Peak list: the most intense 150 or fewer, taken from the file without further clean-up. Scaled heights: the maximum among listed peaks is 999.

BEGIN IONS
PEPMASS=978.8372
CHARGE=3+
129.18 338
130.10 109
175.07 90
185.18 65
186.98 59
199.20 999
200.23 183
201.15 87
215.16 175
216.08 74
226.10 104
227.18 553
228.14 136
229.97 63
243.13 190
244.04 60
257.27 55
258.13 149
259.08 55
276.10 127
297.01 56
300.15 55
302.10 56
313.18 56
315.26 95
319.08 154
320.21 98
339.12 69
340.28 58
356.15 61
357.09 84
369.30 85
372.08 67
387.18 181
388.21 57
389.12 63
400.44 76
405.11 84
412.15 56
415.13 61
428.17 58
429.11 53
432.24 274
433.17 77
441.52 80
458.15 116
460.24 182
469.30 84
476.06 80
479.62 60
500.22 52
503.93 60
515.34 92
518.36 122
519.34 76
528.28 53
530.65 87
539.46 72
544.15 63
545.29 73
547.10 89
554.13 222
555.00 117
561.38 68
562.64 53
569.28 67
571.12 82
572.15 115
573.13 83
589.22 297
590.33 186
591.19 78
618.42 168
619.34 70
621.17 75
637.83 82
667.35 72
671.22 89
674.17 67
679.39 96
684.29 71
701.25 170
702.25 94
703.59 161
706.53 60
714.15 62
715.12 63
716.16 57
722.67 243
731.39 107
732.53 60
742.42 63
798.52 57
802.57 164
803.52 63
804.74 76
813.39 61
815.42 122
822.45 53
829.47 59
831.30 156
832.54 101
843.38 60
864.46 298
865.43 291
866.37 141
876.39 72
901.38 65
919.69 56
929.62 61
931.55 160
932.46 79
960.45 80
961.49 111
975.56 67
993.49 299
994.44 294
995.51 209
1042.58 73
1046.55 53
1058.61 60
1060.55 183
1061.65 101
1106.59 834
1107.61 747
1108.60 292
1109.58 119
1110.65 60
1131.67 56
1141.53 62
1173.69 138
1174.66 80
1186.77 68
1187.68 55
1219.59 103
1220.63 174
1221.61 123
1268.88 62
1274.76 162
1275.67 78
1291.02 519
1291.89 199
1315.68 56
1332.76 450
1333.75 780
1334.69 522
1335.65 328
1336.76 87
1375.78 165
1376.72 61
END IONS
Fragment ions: 175.07 y1 | 315.26 b3 | 428.17 b4 | 432.24 y3 | 433.17 y3 iso1 | 547.10 y4 | 618.42 y5 | 619.34 y5 iso1 | 637.83 b12++ or y11++ | 731.39 y6 | 732.53 y6 iso1 | 742.42 b7 | 802.57 y7 | 803.52 y7 iso1 | 831.30 y15++ or b16++ | 843.38 b8 | 931.55 y8 | 932.46 y8 iso1 | 1042.58 y9-H2O | 1046.55 y19++ | 1058.61 b10 | 1060.55 y9 | 1061.65 y9 iso1 | 1173.69 y10 | 1174.66 y10 iso1 | 1274.76 y11 or b12 | 1375.78 y12 or b13
Candidates:
  VKSLQADTTNTDTALTTLEEALADKER (near certain, 99%)
Modifications: none | Elemental formula: C122H208N34O49 | Theoretical neutral mass: 2933.4829 Da | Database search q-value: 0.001 | Protein: ELKS/Rab6-interacting/CAST family member 1 (Erc1, Q811U3) | Species: Rattus norvegicus | Residues whose order the peaks leave open: V1-S3, Q5-D7, T9-N10, T11-T17, K25-E26

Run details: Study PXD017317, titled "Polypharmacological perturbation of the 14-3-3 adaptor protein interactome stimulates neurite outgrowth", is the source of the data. Sample: Rattus norvegicus. Sample conditions: material: cortical neuron lysate; time: 7 days in vitro; extract: GST-14-3-3 epsilon pull-down. The protease here was trypsin. What were the spectra measured on? Orbitrap Fusion. Fragment tolerance: 0.5 m/z.